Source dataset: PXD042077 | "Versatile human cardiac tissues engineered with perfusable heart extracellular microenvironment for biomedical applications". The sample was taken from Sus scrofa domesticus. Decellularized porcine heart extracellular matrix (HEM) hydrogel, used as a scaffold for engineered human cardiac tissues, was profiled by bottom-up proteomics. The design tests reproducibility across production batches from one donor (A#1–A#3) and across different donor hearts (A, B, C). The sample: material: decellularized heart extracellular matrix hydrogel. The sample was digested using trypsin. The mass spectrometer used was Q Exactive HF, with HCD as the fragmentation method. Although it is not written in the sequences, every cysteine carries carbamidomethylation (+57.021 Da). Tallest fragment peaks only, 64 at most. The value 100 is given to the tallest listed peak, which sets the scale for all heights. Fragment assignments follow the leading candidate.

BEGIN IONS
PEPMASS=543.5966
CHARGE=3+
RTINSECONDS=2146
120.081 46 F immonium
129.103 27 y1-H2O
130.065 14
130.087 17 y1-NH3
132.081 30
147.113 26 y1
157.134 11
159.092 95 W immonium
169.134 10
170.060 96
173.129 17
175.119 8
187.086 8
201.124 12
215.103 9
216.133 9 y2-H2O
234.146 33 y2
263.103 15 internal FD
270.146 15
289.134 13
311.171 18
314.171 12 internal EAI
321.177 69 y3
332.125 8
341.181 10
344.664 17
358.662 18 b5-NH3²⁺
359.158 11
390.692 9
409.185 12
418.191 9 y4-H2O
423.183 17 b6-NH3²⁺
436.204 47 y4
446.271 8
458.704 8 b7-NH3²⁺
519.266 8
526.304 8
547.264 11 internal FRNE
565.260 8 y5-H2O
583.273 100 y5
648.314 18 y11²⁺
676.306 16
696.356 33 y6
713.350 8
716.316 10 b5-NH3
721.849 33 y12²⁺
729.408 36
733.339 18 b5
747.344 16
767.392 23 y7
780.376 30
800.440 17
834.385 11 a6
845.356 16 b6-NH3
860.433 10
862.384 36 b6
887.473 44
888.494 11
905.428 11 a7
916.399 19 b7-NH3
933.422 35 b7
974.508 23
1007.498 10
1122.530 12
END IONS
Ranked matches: {"WFRNEEAIFDSSK": "firm"}
Chemical formula: C74H105N19O23
Theoretical neutral mass: 1627.7631 Da
Mass error: +3.0 ppm
Observed mass: 1627.768 Da
Stretches of unproven order: R3-E5